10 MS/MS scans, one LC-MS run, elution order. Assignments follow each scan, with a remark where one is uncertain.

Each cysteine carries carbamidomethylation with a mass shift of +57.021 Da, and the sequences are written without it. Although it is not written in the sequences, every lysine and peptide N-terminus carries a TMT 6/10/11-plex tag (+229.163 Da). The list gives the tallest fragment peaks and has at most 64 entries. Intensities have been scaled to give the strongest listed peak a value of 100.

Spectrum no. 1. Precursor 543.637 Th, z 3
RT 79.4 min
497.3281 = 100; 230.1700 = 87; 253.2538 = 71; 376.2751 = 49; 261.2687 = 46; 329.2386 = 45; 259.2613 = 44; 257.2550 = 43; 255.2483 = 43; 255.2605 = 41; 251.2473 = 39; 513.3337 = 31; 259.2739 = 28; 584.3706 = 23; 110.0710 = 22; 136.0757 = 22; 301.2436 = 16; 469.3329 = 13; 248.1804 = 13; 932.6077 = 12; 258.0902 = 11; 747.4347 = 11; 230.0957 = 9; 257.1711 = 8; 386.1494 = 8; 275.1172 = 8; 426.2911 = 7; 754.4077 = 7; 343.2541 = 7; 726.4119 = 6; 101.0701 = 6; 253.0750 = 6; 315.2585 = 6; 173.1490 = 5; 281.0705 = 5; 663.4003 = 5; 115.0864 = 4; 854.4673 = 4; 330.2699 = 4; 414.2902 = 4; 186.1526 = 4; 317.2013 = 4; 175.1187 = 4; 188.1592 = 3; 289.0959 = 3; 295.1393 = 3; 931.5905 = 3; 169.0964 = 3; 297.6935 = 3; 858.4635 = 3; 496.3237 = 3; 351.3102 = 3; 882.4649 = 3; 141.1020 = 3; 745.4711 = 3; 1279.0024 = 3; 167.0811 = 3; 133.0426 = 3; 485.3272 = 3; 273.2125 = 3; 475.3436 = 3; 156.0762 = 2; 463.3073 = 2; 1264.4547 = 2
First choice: VPAPCQYAHK, near certain
Modifications: only the fixed ones
Bond coverage: 8 of 9
Order not shown by the fragments: P4-C5
Peak assignments: 376.2751 is y1 +K, 513.3337 is y2 +H, 257.1711 is y2^2, 584.3706 is y3 +A, 747.4347 is y4 +Y, 329.2386 is b1 +V, 426.2911 is b2 +P, 497.3281 is b3 +A, 754.4077 is b5 +PC, 882.4649 is b6 +Q, 858.4635 is y5-NH3, 301.2436 is a1, 469.3329 is a3, 726.4119 is a5, 386.1494 is int(PCQ), 101.0701 is immonium Q, 110.0710 is immonium H, 133.0426 is immonium C(cam), 136.0757 is immonium Y, 230.1700 is intact tag

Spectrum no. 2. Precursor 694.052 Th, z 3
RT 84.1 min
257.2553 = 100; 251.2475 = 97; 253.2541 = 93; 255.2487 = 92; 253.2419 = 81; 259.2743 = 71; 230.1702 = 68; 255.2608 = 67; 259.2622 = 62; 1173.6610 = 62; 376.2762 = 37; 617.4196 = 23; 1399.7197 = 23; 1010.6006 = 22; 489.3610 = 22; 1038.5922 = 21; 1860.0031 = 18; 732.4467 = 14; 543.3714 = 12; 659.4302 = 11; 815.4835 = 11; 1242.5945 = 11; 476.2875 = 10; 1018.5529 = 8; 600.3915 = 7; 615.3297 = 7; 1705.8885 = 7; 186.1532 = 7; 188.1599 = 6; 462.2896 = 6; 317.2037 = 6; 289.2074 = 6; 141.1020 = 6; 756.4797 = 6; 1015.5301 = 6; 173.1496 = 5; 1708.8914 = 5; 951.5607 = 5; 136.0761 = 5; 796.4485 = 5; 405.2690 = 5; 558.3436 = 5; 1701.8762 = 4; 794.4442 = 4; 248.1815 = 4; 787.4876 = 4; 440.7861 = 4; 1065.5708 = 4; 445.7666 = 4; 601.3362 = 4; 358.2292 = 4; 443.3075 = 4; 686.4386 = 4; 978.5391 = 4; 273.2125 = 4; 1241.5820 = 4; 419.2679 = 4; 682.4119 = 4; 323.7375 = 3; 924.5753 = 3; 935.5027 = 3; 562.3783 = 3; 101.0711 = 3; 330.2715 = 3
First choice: SKYNSYM[Oxidation]DQLK, very likely
Modifications: oxidation on M7
Bond coverage: 9 of 10
Order not shown by the fragments: K2-Y3
Peak assignments: 376.2762 is y1 +K, 489.3610 is y2 +L, 617.4196 is y3 +Q, 732.4467 is y4 +D, 317.2037 is b1 +S, 419.2679 is b3^2 +KY, 951.5607 is b4 +N, 476.2875 is b4^2, 1038.5922 is b5 +S, 601.3362 is b6^2 +Y, 600.3915 is y3-NH3, 815.4835 is y5-CH4SO, 1399.7197 is b8-CH4SO, 289.2074 is a1, 1010.6006 is a5, 101.0711 is immonium Q, 136.0761 is immonium Y, 230.1702 is intact tag

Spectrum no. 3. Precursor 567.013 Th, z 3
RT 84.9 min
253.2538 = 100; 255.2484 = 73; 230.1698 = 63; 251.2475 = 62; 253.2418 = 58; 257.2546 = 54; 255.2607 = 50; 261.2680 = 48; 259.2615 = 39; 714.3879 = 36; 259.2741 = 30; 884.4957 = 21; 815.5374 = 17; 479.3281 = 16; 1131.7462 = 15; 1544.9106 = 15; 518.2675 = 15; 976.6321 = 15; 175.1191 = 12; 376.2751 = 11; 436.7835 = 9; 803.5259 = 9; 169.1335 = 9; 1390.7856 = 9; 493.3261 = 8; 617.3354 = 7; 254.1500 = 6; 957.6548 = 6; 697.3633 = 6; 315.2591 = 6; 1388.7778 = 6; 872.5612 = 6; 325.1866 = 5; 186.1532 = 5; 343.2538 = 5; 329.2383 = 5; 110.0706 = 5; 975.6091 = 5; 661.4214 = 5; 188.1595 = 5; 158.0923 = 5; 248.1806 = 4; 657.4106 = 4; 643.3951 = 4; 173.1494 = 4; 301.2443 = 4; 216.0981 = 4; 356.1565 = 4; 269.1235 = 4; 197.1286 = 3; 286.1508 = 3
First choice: IKDGIPVGASQR, near certain
Modifications: only the fixed ones
Bond coverage: 7 of 11
Order not shown by the fragments: K2-D3, G8-Q11
Peak assignments: 175.1191 is y1 +R, 518.2675 is y5, 617.3354 is y6 +V, 714.3879 is y7 +P, 884.4957 is y9 +GI, 343.2538 is b1 +I, 815.5374 is b3 +KD, 872.5612 is b4 +G, 436.7835 is b4^2, 493.3261 is b5^2 +I, 158.0923 is y1-NH3, 286.1508 is y2-NH3, 697.3633 is y7-NH3, 315.2591 is a1, 230.1698 is intact tag

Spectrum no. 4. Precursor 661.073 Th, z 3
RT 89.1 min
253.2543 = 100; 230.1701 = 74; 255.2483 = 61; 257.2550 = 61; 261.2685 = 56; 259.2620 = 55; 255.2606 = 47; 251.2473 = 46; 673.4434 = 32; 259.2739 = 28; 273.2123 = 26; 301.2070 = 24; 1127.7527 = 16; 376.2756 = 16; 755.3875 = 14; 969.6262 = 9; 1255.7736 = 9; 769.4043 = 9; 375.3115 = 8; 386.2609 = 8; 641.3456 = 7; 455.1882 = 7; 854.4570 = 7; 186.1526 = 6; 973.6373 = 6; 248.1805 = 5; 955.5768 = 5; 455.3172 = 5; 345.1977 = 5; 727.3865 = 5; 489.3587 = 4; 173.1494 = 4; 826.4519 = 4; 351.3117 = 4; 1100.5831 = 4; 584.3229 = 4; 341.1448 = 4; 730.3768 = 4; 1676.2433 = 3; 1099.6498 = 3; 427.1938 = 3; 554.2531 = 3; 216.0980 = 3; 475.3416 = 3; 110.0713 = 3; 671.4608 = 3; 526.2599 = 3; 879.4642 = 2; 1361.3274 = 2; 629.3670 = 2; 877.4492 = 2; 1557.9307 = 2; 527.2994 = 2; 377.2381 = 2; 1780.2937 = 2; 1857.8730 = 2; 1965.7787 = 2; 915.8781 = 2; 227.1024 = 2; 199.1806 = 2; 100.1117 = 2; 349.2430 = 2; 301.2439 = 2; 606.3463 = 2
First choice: APENNVPKPSLK, near certain
Modifications: only the fixed ones
Bond coverage: 8 of 11
Order not shown by the fragments: P2-E3, P7-K8, P9-S10
Peak assignments: 376.2756 is y1 +K, 489.3587 is y2 +L, 673.4434 is y4 +PS, 1127.7527 is y6 +PK, 301.2070 is b1 +A, 527.2994 is b3 +PE, 641.3456 is b4 +N, 755.3875 is b5 +N, 854.4570 is b6 +V, 273.2123 is a1, 230.1701 is intact tag

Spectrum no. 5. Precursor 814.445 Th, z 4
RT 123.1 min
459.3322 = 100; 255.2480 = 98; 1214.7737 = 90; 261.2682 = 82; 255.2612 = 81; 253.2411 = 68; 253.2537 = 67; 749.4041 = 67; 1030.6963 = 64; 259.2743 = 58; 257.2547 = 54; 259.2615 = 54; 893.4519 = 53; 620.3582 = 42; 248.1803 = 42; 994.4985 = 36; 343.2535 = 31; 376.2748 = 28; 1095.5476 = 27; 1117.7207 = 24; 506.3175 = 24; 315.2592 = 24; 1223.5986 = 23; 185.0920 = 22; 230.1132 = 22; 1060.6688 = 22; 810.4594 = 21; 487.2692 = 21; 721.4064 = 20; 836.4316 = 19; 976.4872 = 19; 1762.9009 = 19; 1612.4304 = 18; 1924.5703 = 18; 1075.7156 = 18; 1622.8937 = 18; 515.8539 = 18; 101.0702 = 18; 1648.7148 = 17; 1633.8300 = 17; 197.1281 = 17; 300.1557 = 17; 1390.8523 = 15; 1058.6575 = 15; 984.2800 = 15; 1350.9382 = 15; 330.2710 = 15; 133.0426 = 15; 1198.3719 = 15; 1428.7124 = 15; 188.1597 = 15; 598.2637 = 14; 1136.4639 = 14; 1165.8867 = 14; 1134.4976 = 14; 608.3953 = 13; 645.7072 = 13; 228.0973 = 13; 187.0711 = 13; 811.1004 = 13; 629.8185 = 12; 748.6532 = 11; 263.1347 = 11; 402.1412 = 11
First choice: IYNESGTTQIGELTSGCPSPSLKK, near certain
Modifications: only the fixed ones
Bond coverage: 14 of 23
Order not shown by the fragments: I10-L13, T14-C17, P20-K23
Peak assignments: 376.2748 is y1 +K, 1030.6963 is y5, 515.8539 is y5^2, 1117.7207 is y6 +S, 1214.7737 is y7 +P, 810.4594 is y11^2, 343.2535 is b1 +I, 506.3175 is b2 +Y, 620.3582 is b3 +N, 749.4041 is b4 +E, 836.4316 is b5 +S, 893.4519 is b6 +G, 994.4985 is b7 +T, 1095.5476 is b8 +T, 1223.5986 is b9 +Q, 976.4872 is b7-H2O, 315.2592 is a1, 721.4064 is a4, 300.1557 is int(IGE), 402.1412 is int(SGCP), 101.0702 is immonium Q, 133.0426 is immonium C(cam)

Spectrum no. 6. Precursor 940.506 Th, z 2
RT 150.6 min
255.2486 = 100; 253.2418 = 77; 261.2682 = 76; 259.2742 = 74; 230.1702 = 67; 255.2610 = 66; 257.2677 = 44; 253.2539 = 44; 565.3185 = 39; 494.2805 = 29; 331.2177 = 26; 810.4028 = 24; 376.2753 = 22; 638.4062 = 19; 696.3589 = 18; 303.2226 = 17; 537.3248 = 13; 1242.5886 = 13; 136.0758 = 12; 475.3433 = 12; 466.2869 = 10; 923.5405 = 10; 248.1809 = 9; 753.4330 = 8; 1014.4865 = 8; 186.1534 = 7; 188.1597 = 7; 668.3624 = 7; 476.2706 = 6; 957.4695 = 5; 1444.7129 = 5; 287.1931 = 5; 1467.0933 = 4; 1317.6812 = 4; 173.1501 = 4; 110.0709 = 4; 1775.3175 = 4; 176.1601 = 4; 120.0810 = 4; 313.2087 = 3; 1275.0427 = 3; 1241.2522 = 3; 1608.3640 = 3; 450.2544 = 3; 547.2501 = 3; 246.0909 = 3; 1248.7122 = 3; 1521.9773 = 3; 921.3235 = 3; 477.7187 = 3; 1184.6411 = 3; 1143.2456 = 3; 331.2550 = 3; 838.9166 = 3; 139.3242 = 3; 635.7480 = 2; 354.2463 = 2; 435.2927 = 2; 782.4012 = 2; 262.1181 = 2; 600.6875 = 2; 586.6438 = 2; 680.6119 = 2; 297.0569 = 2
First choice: TYAMNFGLDYVK, near certain
Modifications: only the fixed ones
Bond coverage: 11 of 11
Order not shown by the fragments: none
Peak assignments: 376.2753 is y1 +K, 475.3433 is y2 +V, 638.4062 is y3 +Y, 753.4330 is y4 +D, 923.5405 is y6 +GL, 1184.6411 is y8 +NF, 331.2177 is b1 +T, 494.2805 is b2 +Y, 565.3185 is b3 +A, 696.3589 is b4 +M, 810.4028 is b5 +N, 957.4695 is b6 +F, 1014.4865 is b7 +G, 476.2706 is b2-H2O, 303.2226 is a1, 466.2869 is a2, 537.3248 is a3, 668.3624 is a4, 782.4012 is a5, 120.0810 is immonium F, 136.0758 is immonium Y, 230.1702 is intact tag

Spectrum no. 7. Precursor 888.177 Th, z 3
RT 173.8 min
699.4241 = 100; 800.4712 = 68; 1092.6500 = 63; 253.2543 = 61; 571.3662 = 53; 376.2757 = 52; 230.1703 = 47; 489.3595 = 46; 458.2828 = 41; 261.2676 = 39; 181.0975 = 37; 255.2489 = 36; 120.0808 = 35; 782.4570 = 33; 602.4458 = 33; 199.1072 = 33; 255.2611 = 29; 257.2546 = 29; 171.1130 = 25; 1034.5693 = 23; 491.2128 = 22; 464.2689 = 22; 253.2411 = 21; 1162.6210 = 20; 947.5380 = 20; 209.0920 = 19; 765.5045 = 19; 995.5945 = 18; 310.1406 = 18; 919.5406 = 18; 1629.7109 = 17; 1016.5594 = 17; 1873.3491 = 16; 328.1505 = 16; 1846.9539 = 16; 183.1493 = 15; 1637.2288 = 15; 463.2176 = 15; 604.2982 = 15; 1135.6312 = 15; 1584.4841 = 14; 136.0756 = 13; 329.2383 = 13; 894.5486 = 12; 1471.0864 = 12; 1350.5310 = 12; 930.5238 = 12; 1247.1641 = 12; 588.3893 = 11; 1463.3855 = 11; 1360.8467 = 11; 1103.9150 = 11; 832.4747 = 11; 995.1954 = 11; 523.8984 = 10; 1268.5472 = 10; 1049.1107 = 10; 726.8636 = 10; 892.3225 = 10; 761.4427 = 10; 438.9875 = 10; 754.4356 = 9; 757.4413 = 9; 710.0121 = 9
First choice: VELQTFSQPTPIPTEYILK, near certain
Modifications: only the fixed ones
Bond coverage: 15 of 18
Order not shown by the fragments: P9-I12
Peak assignments: 376.2757 is y1 +K, 489.3595 is y2 +L, 602.4458 is y3 +I, 765.5045 is y4 +Y, 894.5486 is y5 +E, 995.5945 is y6 +T, 1092.6500 is y7 +P, 329.2383 is b1 +V, 458.2828 is b2 +E, 571.3662 is b3 +L, 699.4241 is b4 +Q, 800.4712 is b5 +T, 947.5380 is b6 +F, 1034.5693 is b7 +S, 1162.6210 is b8 +Q, 782.4570 is b5-H2O, 1016.5594 is b7-H2O, 919.5406 is a6, 171.1130 is int(PT-CO), 181.0975 is int(PT-H2O), 199.1072 is int(PT), 310.1406 is int(PTE-H2O), 328.1505 is int(PTE), 491.2128 is int(PTEY), 604.2982 is int(PTEYI), 120.0808 is immonium F, 136.0756 is immonium Y, 230.1703 is intact tag

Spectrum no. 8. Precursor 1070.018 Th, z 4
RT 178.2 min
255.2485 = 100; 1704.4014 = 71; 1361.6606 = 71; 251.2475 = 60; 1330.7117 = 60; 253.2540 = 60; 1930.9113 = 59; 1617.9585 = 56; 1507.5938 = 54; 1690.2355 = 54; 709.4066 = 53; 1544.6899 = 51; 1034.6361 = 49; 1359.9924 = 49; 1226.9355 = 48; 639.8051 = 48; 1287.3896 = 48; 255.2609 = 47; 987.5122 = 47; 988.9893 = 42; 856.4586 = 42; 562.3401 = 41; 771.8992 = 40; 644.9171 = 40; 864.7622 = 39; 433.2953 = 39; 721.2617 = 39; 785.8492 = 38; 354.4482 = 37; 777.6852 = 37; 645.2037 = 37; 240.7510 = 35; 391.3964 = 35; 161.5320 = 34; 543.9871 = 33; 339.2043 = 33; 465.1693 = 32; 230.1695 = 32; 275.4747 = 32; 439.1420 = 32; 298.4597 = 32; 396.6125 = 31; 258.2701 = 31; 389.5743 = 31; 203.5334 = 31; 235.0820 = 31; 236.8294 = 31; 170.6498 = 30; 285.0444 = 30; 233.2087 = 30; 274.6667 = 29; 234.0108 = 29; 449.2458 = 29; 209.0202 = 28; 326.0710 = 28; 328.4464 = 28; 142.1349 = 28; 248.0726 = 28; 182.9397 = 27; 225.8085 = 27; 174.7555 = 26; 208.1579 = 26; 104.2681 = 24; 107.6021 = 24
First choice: MNKPNDATPYSCEVTNEYTELPFTCFFEGK, toss-up
Peak assignments: 433.2953 is y2 +GK, 562.3401 is y3 +E, 709.4066 is y4 +F, 1361.6606 is y9, 1330.7117 is b8, 230.1695 is intact tag

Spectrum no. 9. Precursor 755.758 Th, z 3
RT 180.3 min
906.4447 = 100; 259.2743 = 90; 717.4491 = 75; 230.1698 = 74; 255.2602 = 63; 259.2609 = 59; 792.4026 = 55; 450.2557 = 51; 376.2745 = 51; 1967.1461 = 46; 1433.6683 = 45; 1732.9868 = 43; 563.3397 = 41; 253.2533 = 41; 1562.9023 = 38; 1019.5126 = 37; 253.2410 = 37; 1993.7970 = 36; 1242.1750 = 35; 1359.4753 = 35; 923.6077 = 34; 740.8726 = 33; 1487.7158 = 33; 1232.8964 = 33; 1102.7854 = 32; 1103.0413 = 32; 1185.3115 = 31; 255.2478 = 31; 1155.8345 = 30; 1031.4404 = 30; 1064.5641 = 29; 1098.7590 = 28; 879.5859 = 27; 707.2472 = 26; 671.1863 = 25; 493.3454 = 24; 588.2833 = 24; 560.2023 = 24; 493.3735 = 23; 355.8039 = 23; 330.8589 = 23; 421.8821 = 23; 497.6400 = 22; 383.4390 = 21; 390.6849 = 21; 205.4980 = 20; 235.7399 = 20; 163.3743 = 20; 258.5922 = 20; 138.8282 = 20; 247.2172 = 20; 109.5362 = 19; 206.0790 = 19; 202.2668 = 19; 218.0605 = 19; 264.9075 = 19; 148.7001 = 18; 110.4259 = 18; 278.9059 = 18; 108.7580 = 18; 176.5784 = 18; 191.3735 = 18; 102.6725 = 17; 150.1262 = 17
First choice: GYIDNNLTDSLLPMIK, very likely
Modifications: only the fixed ones
Bond coverage: 6 of 15
Order not shown by the fragments: G1-Y2, D4-N5, L7-L12, P13-I15
Peak assignments: 376.2745 is y1 +K, 717.4491 is y4 +PMI, 450.2557 is b2 +GY, 563.3397 is b3 +I, 792.4026 is b5 +DN, 906.4447 is b6 +N, 230.1698 is intact tag

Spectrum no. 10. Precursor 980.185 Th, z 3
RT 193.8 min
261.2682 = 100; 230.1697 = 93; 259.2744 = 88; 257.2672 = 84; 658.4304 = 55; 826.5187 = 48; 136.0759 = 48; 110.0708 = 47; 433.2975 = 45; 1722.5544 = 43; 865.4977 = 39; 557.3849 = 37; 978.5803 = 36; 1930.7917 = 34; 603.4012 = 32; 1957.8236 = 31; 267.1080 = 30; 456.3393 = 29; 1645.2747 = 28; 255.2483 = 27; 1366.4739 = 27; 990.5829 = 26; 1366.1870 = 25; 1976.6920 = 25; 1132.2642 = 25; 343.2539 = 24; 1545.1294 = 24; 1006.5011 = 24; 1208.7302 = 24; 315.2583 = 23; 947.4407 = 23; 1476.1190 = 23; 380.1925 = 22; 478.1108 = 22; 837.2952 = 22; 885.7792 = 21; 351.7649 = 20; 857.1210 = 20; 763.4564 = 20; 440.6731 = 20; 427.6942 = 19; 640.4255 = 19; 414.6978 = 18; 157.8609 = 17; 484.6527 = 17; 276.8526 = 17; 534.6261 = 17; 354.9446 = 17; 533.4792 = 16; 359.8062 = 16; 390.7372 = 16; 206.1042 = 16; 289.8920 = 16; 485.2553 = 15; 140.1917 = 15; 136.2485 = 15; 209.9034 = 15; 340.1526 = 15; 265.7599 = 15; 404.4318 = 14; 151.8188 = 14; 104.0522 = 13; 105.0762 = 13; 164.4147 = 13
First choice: IITTPAYMCETALHEIFDGIGK, very likely
Modifications: only the fixed ones
Bond coverage: 9 of 21
Order not shown by the fragments: P5-A6, Y7-E15, F17-D18, G19-I20, G21-K22
Peak assignments: 433.2975 is y2 +GK, 603.4012 is y4 +GI, 865.4977 is y6 +FD, 978.5803 is y7 +I, 343.2539 is b1 +I, 456.3393 is b2 +I, 557.3849 is b3 +T, 658.4304 is b4 +T, 826.5187 is b6 +PA, 640.4255 is b4-H2O, 315.2583 is a1, 380.1925 is int(LHE), 104.0522 is immonium M, 110.0708 is immonium H, 136.0759 is immonium Y, 230.1697 is intact tag

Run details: Taxon: Mytilus galloprovincialis. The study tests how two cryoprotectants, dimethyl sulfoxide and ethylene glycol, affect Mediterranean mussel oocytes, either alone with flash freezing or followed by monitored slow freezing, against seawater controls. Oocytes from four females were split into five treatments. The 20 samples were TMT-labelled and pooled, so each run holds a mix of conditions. Conditions of this sample: material: oocytes; multiplexed conditions: seawater control, DMSO 1.5 M, ethylene glycol 1.5 M, each cryoprotectant with flash freezing or monitored slow freezing; fraction: 6. Cleavage enzyme: trypsin. The spectra were recorded on LTQ Orbitrap Elite.